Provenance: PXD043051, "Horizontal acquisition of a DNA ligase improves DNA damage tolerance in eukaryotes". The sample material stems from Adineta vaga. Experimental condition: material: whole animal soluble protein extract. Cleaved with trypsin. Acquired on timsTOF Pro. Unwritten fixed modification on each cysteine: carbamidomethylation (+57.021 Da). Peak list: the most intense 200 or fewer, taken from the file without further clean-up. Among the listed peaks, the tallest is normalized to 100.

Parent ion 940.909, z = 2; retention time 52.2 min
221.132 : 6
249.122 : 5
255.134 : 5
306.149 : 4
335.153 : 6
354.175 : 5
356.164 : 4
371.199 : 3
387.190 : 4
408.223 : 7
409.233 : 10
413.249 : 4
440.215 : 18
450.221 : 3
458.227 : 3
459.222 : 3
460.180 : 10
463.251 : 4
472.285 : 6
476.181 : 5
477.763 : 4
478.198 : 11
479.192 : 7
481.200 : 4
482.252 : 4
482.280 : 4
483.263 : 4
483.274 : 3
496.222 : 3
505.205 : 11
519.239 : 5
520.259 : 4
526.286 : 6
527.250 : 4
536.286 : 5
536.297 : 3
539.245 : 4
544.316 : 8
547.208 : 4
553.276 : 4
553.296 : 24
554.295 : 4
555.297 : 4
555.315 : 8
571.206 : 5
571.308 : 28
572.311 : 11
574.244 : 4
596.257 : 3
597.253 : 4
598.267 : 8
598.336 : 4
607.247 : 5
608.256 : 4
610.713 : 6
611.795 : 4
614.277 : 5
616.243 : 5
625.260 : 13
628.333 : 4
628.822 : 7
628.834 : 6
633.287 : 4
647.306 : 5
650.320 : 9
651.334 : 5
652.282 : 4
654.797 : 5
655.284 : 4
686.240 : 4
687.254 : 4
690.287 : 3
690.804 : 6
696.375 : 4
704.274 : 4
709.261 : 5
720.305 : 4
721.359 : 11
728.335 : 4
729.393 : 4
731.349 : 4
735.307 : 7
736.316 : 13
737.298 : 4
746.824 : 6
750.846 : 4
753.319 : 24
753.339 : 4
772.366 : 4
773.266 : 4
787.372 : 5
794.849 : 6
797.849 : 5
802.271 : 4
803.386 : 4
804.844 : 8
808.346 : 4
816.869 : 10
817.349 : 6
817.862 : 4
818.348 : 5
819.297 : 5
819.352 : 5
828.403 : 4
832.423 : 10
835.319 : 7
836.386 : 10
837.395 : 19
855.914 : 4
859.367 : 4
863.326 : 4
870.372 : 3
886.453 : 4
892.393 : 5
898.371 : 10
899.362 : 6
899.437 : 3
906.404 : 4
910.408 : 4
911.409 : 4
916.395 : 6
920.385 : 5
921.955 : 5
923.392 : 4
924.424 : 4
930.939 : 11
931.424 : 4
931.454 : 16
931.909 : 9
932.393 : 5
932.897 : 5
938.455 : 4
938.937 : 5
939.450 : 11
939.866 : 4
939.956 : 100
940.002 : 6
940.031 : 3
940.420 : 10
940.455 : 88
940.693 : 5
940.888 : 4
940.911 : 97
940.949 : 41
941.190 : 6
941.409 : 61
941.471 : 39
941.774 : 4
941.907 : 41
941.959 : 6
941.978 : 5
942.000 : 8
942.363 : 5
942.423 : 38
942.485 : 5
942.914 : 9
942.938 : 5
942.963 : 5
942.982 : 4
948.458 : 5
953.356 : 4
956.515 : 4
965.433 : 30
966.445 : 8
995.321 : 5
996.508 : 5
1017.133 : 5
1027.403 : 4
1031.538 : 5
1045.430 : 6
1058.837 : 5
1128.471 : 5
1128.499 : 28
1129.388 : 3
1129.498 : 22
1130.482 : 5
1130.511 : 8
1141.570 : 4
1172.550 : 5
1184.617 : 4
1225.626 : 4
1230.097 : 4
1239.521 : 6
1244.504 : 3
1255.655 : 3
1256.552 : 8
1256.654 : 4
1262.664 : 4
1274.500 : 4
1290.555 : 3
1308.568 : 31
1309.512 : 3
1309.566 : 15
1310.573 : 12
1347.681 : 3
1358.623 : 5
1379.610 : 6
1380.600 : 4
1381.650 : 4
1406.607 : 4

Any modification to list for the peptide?
None.

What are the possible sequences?
TFGGDFQYEDANQNFK
P(correct): 99%

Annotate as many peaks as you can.
* 221.132 = a2
* 249.122 = b2
* 306.149 = b3
* 408.223 = y3
* 460.180 = b5-H2O
* 478.198 = b5
* 536.286 = y4
* 607.247 = b6-H2O
* 608.256 = b6-H2O+i
* 625.260 = b6
* 633.287 = y5-NH3
* 650.320 = y5
* 721.359 = y6
* 735.307 = b7-H2O
* 753.319 = b7
* 808.346 = y14-NH3²⁺
* 819.352 = y7-NH3
* 836.386 = y7
* 898.371 = b8-H2O
* 899.362 = b8-NH3
* 916.395 = b8
* 931.909 = precursor-H2O²⁺
* 932.393 = precursor-NH3²⁺
* 932.897 = precursor-NH3²⁺+i
* 940.911 = precursor²⁺
* 941.409 = precursor²⁺+i
* 941.907 = precursor²⁺+2i
* 965.433 = y8
* 966.445 = y8+i
* 1027.403 = b9-H2O
* 1045.430 = b9
* 1128.499 = y9
* 1129.498 = y9+i
* 1130.511 = y9+2i
* 1239.521 = y10-NH3
* 1256.552 = y10

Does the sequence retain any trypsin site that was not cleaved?
No.